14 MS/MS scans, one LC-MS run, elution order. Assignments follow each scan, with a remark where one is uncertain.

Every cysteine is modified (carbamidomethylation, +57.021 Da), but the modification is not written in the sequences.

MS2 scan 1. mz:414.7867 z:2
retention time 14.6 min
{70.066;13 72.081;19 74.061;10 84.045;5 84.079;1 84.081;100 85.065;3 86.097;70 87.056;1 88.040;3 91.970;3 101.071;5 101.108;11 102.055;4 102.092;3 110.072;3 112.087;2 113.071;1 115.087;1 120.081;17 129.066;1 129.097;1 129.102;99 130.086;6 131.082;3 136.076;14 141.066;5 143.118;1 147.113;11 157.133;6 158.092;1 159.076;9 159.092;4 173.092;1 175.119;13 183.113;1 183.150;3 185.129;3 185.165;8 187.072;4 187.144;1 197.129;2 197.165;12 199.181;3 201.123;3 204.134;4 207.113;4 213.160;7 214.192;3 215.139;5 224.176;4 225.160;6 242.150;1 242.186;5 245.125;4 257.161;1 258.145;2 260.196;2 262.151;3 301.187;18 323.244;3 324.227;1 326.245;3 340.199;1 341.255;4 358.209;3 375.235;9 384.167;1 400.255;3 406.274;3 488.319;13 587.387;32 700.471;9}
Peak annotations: y1 +R = 175.119 | y2 +S = 262.151 | y3 +L = 375.235 | y4 +I = 488.319 | y5 +V = 587.387 | y6 +L = 700.471 | b2 +KL = 242.186 | b3 +V = 341.255 | y1-NH3 = 158.092 | y2-NH3 = 245.125 | y3-NH3 = 358.209 | b2-H2O = 224.176 | b2-NH3 = 225.160 | b3-H2O = 323.244 | b3-NH3 = 324.227 | a1 = 101.108 | a2 = 214.192 | prec-NH3^2+ = 406.274 | int(LVI) = 326.245 | Imm-V = 72.081 | Imm-K-NH3 = 84.081 | Imm-L/I = 86.097 | Imm-R-NH3 = 112.087
Rank 1: KLVILSR - 95%

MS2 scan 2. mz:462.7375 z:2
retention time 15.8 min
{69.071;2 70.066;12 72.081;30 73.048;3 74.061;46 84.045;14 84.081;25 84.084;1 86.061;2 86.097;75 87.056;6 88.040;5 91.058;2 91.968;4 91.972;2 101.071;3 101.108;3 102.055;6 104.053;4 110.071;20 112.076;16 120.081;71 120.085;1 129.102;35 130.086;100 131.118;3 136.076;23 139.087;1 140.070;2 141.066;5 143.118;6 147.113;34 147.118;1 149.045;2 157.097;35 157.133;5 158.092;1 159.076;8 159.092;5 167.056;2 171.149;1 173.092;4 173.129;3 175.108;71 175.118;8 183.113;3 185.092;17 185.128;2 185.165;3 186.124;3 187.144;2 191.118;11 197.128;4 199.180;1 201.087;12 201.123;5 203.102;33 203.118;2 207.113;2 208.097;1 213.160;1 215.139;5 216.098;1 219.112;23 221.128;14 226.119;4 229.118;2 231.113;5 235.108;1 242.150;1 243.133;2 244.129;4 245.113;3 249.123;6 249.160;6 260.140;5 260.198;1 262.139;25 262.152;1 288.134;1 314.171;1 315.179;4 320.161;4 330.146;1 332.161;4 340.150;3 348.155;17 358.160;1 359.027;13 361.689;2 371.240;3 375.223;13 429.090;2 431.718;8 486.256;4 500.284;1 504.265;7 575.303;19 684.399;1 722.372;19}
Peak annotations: y1 +K = 147.113 | y2 +D = 262.139 | y3 +L = 375.223 | y4 +E = 504.265 | y5 +A = 575.303 | y6 +F = 722.372 | y6^2+ = 361.689 | b2 +TT = 203.102 | y1-H2O = 129.102 | y1-NH3 = 130.086 | y2-H2O = 244.129 | y2-NH3 = 245.113 | y4-H2O = 486.256 | b2-H2O = 185.092 | b3-H2O = 332.161 | a1 = 74.061 | a2 = 175.108 | int(AE-CO) = 173.092 | int(FA-CO) = 191.118 | int(AE) = 201.087 | int(LD-CO) = 201.123 | int(EL-CO) = 215.139 | int(FA) = 219.112 | int(TF-CO) = 221.128 | int(LD) = 229.118 | int(TF-H2O) = 231.113 | int(EL) = 243.133 | int(TF) = 249.123 | int(AEL) = 314.171 | int(TFA) = 320.161 | int(FAE-H2O) = 330.146 | int(ELD-H2O) = 340.150 | int(FAE) = 348.155 | int(ELD) = 358.160 | Imm-E-H2O = 84.045 | Imm-K-NH3 = 84.081 | Imm-L/I = 86.097 | Imm-D = 88.040 | Imm-K = 101.108 | Imm-E = 102.055 | Imm-F = 120.081
Rank 1: TTFAELDK - 95%

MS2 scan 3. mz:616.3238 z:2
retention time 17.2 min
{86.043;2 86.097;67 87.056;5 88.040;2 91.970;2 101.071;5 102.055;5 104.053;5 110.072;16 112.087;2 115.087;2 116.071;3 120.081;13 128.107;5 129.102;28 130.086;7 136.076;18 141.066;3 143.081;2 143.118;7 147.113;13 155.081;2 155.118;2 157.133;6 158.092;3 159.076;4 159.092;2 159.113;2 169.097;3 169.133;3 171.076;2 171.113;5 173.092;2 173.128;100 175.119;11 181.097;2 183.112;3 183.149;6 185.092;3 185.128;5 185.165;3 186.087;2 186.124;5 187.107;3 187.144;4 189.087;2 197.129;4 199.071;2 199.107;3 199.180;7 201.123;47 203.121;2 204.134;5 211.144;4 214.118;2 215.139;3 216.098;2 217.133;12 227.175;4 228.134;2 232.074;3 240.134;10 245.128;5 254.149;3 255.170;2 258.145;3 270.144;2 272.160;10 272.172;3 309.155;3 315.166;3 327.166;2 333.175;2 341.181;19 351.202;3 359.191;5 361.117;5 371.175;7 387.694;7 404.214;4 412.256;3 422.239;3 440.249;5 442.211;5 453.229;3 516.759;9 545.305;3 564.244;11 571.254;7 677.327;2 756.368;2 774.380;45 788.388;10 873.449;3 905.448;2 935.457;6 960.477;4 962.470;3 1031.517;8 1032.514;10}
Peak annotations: nothing assigned
Rank 1: no reliable match

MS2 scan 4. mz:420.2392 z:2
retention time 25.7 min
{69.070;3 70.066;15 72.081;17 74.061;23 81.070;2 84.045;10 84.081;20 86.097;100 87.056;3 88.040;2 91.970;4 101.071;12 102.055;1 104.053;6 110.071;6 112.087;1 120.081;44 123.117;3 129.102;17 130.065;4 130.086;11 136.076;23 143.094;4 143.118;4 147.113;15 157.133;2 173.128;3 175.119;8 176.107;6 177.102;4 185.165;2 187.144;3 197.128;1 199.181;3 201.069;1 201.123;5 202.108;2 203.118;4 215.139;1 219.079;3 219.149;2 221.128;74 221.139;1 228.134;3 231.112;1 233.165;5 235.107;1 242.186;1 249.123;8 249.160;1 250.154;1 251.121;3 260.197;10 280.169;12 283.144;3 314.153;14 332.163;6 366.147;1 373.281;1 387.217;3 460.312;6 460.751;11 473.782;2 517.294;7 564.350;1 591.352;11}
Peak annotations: y1 +K = 147.113 | y2 +L = 260.197 | y3 +I = 373.281 | y4 +S = 460.312 | y5 +M = 591.352 | b2 +FT = 249.123 | y1-H2O = 129.102 | y1-NH3 = 130.086 | y2-H2O = 242.186 | b2-H2O = 231.112 | a2 = 221.128 | int(SI-CO) = 173.128 | int(MS-H2O) = 201.069 | int(SI) = 201.123 | int(MS) = 219.079 | int(MSI-H2O) = 314.153 | int(MSI) = 332.163 | Imm-T = 74.061 | Imm-K-NH3 = 84.081 | Imm-L/I = 86.097 | Imm-M = 104.053 | Imm-F = 120.081
Rank 1: FTMSILK - 80%

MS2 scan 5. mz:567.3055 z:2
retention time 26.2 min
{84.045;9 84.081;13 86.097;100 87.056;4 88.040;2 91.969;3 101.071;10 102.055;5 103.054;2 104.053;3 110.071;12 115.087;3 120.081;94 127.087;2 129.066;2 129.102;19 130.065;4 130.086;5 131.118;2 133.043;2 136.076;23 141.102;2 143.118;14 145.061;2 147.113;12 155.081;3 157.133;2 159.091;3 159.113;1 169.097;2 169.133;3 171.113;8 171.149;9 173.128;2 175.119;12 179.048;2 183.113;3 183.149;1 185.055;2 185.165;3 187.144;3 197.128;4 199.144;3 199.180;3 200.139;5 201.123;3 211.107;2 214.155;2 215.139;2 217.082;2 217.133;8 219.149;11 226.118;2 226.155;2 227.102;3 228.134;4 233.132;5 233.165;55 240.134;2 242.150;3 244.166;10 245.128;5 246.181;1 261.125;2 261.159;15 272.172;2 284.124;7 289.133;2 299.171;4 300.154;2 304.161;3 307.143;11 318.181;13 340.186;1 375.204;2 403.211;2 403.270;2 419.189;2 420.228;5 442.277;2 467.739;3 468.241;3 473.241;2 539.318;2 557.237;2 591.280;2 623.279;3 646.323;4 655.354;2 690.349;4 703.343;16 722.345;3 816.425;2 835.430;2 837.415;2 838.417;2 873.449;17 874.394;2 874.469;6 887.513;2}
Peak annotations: y1 +K = 147.113 | y2 +C = 307.143 | y3 +L = 420.228 | y5 +PE = 646.323 | y6 +G = 703.343 | y7 +I = 816.425 | y8 +G = 873.449 | b2 +FI = 261.159 | b3 +G = 318.181 | y1-H2O = 129.102 | y1-NH3 = 130.086 | y2-H2O = 289.133 | a2 = 233.165 | int(GP-CO) = 127.087 | int(IG-CO) = 143.118 | int(GP) = 155.081 | int(IG) = 171.113 | int(PE) = 227.102 | int(GIG) = 228.134 | int(GPE) = 284.124 | int(PEL) = 340.186 | Imm-E-H2O = 84.045 | Imm-K-NH3 = 84.081 | Imm-L/I = 86.097 | Imm-E = 102.055 | Imm-F = 120.081 | Imm-C(cam) = 133.043
Rank 1: FIGIGPELCK - 95%

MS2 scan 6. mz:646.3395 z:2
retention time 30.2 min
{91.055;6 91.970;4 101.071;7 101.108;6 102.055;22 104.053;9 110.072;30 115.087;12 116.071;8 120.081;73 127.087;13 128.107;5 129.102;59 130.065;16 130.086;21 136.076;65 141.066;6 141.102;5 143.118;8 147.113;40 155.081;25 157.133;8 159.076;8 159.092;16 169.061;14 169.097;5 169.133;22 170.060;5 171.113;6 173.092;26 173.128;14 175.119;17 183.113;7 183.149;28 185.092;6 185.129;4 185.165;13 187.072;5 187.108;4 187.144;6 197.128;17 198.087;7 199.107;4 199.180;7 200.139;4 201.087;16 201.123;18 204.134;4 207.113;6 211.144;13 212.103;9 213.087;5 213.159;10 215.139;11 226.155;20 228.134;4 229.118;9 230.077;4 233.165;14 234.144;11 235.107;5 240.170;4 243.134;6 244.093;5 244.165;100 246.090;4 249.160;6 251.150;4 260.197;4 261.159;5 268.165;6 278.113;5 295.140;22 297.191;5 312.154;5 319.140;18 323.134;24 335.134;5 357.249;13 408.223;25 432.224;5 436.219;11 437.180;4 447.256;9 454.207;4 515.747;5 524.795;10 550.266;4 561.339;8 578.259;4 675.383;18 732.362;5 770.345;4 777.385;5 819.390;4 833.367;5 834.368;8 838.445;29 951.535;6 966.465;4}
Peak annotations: y1 +K = 147.113 | y2 +P = 244.165 | y3 +L = 357.249 | y5 +GF = 561.339 | y6 +N = 675.383 | y7 +Y = 838.445 | y8 +L = 951.535 | y9^2+ +P = 524.795 | b2 +EG = 187.072 | b3 +G = 244.093 | y1-H2O = 129.102 | y1-NH3 = 130.086 | y2-H2O = 226.155 | b2-H2O = 169.061 | b4-H2O = 323.134 | b5-H2O = 436.219 | b8-H2O = 770.345 | a1 = 102.055 | a2 = 159.076 | int(GGP) = 212.103 | int(GPL) = 268.165 | int(NGF) = 319.140 | int(YNG) = 335.134 | int(NGFL) = 432.224 | Imm-K = 101.108 | Imm-F = 120.081 | Imm-Y = 136.076
Rank 1: EGGPLYNGFLPK - 99%

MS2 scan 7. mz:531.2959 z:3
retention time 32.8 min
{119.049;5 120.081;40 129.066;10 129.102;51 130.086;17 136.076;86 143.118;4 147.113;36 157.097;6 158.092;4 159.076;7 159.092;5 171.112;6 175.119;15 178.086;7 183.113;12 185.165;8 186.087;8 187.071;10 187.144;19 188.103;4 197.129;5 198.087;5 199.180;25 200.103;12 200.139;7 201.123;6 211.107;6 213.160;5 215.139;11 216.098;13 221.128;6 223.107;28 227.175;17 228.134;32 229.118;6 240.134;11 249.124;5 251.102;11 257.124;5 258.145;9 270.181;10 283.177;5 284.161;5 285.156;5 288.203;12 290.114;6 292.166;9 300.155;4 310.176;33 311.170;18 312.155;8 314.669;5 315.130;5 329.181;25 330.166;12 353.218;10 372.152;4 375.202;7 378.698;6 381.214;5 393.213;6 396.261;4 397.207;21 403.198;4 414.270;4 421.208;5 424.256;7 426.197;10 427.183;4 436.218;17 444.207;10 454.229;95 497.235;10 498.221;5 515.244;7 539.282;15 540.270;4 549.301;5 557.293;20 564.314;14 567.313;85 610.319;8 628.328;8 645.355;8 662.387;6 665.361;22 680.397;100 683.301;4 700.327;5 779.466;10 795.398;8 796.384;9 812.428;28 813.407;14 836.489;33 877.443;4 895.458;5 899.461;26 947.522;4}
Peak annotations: y1 +K = 147.113 | y6 = 779.466 | y7 +G = 836.489 | b2 +AD = 187.071 | b3 +L = 300.155 | b5 +SG = 444.207 | b6 +I = 557.293 | b7 +A = 628.328 | b10 +AGG = 813.407 | y1-H2O = 129.102 | y1-NH3 = 130.086 | y9-NH3 = 947.522 | b5-H2O = 426.197 | b6-H2O = 539.282 | b7-H2O = 610.319 | b10-H2O = 795.398 | a2 = 159.076 | int(AGG) = 186.087 | int(AAG) = 200.103 | int(LSG-H2O) = 240.134 | int(AAGG) = 257.124 | int(LSG) = 258.145 | int(SGIA) = 329.181 | Imm-Y = 136.076
Rank 1: ADLSGIAAGGRLYISK - 75%

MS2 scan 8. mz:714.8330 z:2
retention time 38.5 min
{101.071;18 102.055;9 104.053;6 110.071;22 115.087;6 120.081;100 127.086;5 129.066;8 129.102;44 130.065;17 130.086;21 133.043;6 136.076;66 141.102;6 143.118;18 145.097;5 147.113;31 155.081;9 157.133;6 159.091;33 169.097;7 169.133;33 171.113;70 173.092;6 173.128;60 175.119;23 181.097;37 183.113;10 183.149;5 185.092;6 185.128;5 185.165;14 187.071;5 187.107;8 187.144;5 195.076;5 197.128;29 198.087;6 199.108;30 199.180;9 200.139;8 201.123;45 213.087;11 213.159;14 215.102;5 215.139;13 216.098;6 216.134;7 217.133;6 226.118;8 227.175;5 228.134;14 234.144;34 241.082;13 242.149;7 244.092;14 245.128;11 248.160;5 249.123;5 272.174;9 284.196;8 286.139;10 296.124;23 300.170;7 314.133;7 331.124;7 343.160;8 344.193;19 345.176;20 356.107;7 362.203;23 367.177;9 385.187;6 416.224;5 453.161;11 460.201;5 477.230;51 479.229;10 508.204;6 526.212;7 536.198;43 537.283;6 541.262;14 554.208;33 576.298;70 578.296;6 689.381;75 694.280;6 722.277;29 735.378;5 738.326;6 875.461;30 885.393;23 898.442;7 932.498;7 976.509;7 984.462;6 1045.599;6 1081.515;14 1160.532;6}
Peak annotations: y1 +K = 147.113 | y2 +S = 234.144 | y3 +Q = 362.203 | y4 +D = 477.230 | y5 +V = 576.298 | y6 +I = 689.381 | y7 +W = 875.461 | y8 +T = 976.509 | y9^2+ +P = 537.283 | b2 +(-17.03)-QE = 241.082 | b3 +D = 356.107 | b4 +P = 453.161 | b5 +T = 554.208 | y1-H2O = 129.102 | y1-NH3 = 130.086 | y2-H2O = 216.134 | y3-H2O = 344.193 | y3-NH3 = 345.176 | y4-NH3 = 460.201 | b5-H2O = 536.198 | b6-H2O = 722.277 | a2 = 213.087 | a5 = 526.212 | int(DPT-H2O) = 296.124 | int(DPT) = 314.133 | int(DQS) = 331.124 | int(VDQ) = 343.160 | int(PTW-H2O) = 367.177 | int(PTW) = 385.187 | Imm-Q = 101.071 | Imm-E = 102.055 | Imm-W = 159.091
Rank 1: (-17.03)-QEDPTWIVDQSK - 90%

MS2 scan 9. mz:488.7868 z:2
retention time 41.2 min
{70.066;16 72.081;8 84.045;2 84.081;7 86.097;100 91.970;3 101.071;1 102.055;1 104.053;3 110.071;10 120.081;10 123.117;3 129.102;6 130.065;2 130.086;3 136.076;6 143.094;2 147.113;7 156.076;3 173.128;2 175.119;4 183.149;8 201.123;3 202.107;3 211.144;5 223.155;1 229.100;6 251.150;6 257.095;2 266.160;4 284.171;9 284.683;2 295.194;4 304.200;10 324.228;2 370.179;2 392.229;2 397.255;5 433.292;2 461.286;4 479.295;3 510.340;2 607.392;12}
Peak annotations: nothing assigned
Rank 1: unknown

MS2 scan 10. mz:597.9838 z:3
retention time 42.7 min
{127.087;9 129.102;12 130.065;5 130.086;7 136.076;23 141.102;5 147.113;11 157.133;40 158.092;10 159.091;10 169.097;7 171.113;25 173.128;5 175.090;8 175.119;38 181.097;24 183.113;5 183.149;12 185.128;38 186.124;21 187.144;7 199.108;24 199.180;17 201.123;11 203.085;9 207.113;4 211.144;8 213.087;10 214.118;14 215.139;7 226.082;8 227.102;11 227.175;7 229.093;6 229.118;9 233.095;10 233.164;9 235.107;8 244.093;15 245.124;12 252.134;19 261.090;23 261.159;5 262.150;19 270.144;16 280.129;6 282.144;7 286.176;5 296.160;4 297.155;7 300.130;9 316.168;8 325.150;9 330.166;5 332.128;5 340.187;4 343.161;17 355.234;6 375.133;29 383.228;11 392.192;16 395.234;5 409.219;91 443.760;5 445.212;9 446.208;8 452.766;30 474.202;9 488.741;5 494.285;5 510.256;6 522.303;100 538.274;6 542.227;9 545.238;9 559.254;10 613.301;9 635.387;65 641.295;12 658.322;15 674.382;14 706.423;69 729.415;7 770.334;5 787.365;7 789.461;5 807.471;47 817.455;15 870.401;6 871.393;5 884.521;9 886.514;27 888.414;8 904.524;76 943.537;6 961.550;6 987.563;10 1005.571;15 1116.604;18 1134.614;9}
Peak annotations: y1 +R = 175.119 | y2 +S = 262.150 | y3 +F = 409.219 | y4 +I = 522.303 | y5 +L = 635.387 | y6 +A = 706.423 | y7 +T = 807.471 | y8 +P = 904.524 | y8^2+ = 452.766 | y9 +T = 1005.571 | y10 +E = 1134.614 | b2 +LA = 185.128 | b3 +M = 316.168 | b4 +E = 445.212 | b5 +N = 559.254 | b6 +V = 658.322 | b7 +E = 787.365 | b8 +T = 888.414 | y1-NH3 = 158.092 | y2-NH3 = 245.124 | y3-NH3 = 392.192 | y7-H2O = 789.461 | y7-H2O^2+ = 395.234 | y8-H2O = 886.514 | y8-H2O^2+ = 443.760 | y9-H2O = 987.563 | y9-H2O^2+ = 494.285 | y10-H2O = 1116.604 | b5-NH3 = 542.227 | b6-NH3 = 641.295 | b7-NH3 = 770.334 | b8-H2O = 870.401 | b8-NH3 = 871.393 | a2 = 157.133 | int(TP-CO) = 171.113 | int(AM-CO) = 175.090 | int(TP-H2O) = 181.097 | int(NV-CO) = 186.124 | int(TP) = 199.108 | int(LI-CO) = 199.180 | int(VE-CO) = 201.123 | int(AM) = 203.085 | int(FS-CO) = 207.113 | int(NV) = 214.118 | int(EN-H2O) = 226.082 | int(LI) = 227.175 | int(VE) = 229.118 | int(ME-CO) = 233.095 | int(IF-CO) = 233.164 | int(FS) = 235.107 | int(EN) = 244.093 | int(PTA-H2O) = 252.134 | int(ME) = 261.090 | int(IF) = 261.159 | int(PTA) = 270.144 | int(TAL) = 286.176 | int(ENV-H2O) = 325.150 | int(VET) = 330.166 | int(AME) = 332.128 | int(ENV) = 343.161 | int(MEN) = 375.133 | int(PTAL) = 383.228 | int(MENV) = 474.202
Rank 1: LAMENVETPTALIFSR - 99%

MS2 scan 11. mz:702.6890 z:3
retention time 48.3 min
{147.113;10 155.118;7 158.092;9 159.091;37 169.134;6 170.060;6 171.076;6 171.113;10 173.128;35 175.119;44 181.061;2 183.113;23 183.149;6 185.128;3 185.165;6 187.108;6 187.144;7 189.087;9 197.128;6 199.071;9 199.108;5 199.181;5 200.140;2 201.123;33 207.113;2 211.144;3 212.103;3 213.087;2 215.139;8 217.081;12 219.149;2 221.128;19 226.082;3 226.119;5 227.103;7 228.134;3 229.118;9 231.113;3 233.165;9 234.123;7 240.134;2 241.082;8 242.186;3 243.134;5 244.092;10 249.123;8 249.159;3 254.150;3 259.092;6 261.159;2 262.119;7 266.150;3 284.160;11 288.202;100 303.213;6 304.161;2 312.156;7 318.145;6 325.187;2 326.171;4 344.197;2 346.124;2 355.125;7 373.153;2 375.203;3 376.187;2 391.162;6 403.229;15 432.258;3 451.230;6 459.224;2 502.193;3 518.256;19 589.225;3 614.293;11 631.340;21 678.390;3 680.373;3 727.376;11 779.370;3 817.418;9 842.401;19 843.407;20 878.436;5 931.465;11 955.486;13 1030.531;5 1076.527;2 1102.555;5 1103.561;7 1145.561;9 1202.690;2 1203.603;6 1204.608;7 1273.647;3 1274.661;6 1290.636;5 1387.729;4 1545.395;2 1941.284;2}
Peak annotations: y1 +R = 175.119 | y2 +L = 288.202 | y3 +D = 403.229 | y4 +D = 518.256 | y5 +L = 631.340 | y6 +W = 817.418 | y7 +N = 931.465 | y8 +V = 1030.531 | y9 +D = 1145.561 | y10 +K = 1273.647 | b2 +LS = 201.123 | b9 = 1076.527 | y1-NH3 = 158.092 | b2-H2O = 183.113 | b3-H2O = 312.156 | b14-H2O^2+ = 843.407 | a2 = 173.128 | int(SE-CO) = 189.087 | int(SE-H2O) = 199.071 | int(SE) = 217.081 | int(EN-H2O) = 226.082 | int(LD) = 229.118 | int(FL-CO) = 233.165 | int(NF-CO) = 234.123 | int(EE-H2O) = 241.082 | int(LK) = 242.186 | int(EN) = 244.092 | int(EE) = 259.092 | int(FL) = 261.159 | int(NF) = 262.119 | int(SEE) = 346.124 | int(ENF-H2O) = 373.153 | int(NFL) = 375.203 | int(ENF) = 391.162 | Imm-W = 159.091
Rank 1: LSEENFLKDVNWLDDLR - 99%

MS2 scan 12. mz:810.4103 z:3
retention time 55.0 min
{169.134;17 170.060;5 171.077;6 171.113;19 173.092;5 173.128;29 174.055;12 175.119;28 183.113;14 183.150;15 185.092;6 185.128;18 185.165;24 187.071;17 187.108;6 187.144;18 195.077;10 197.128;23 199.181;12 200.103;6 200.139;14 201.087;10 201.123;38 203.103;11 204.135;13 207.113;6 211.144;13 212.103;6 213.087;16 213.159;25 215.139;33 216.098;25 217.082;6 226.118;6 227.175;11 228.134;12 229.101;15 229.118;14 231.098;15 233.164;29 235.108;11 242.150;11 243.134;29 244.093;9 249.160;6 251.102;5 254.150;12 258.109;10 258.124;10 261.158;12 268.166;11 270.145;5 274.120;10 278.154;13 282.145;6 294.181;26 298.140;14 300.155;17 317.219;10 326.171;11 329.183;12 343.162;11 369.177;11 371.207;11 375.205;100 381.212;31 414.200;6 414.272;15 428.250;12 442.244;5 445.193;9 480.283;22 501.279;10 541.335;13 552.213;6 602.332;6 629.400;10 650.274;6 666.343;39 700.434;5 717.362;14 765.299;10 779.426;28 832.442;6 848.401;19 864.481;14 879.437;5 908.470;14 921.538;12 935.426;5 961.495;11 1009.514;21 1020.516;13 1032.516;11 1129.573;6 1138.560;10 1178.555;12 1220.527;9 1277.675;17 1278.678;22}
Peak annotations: nothing assigned
Rank 1: unassigned

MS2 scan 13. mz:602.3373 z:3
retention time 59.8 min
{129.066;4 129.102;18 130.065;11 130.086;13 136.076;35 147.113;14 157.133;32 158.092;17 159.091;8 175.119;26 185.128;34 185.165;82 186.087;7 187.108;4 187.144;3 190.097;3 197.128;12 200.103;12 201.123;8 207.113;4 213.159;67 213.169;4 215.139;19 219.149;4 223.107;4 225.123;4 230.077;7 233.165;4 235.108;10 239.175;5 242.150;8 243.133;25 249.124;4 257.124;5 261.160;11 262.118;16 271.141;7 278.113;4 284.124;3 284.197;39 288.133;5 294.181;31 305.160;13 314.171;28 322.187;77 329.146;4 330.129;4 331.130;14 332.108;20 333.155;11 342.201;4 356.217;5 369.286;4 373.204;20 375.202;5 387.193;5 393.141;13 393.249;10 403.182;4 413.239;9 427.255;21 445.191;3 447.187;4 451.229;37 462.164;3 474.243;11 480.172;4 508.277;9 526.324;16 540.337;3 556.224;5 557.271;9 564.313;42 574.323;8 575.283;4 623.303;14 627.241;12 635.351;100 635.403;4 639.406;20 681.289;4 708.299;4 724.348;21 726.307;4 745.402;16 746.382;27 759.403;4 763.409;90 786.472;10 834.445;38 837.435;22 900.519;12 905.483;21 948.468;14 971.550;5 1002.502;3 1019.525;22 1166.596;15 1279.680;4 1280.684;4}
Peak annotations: y1 +K = 147.113 | y7 = 786.472 | y8 +N = 900.519 | y9 +A = 971.550 | b2 +AI = 185.128 | b7 = 834.445 | b8 +A = 905.483 | b9 +N = 1019.525 | y1-H2O = 129.102 | y1-NH3 = 130.086 | b9-NH3 = 1002.502 | a2 = 157.133 | Imm-Y = 136.076
Rank 1: AIYDKSRANIILNGEK - 45%

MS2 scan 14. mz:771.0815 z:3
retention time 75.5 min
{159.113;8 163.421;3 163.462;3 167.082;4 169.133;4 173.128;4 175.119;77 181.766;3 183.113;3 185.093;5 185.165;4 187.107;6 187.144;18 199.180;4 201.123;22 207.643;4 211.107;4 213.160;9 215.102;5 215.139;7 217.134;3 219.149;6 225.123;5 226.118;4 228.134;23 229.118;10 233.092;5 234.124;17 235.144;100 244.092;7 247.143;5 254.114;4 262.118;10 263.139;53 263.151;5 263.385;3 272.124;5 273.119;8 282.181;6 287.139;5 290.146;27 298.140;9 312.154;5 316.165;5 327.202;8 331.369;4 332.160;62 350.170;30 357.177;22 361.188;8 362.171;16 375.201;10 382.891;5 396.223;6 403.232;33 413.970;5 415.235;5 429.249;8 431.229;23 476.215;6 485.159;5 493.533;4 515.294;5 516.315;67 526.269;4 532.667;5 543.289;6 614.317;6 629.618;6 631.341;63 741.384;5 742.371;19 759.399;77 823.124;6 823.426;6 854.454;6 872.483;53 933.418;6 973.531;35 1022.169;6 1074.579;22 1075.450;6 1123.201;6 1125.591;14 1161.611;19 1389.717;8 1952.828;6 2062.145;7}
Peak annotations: nothing assigned
Rank 1: no confident match

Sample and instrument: Proteins were digested with trypsin. Run on Q Exactive, fragmented with HCD.